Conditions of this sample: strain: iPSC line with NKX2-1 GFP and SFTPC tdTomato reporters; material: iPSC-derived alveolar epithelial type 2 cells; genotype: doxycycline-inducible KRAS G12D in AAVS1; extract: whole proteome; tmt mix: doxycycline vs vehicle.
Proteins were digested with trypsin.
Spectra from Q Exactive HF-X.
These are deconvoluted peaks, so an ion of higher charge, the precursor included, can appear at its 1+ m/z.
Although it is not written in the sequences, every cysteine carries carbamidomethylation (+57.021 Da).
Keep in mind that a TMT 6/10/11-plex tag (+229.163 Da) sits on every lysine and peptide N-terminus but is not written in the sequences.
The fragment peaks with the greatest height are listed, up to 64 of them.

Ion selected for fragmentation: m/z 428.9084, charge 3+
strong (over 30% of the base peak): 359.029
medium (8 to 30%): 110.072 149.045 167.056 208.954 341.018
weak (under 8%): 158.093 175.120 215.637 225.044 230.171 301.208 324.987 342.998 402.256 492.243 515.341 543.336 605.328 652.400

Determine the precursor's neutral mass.
From (m/z − 1.00728) × 3 we get 1283.703 Da.

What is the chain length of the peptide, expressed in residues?
Peptide length = 9 residues.

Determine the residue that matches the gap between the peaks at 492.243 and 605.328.
Here the gap is 113.085, a match for leucine or isoleucine (L/I) with its residue mass of 113.084.

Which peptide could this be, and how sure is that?
AELHLSTER
Match probability: 99%

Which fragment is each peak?
Imm-H = 110.072, y1-NH3+ = 158.093, y1+ = 175.120, tag ion = 230.171, b1+ = 301.208, a2+ = 402.256, y4+ = 492.243, a3+ = 515.341, b3+ = 543.336, y5+ = 605.328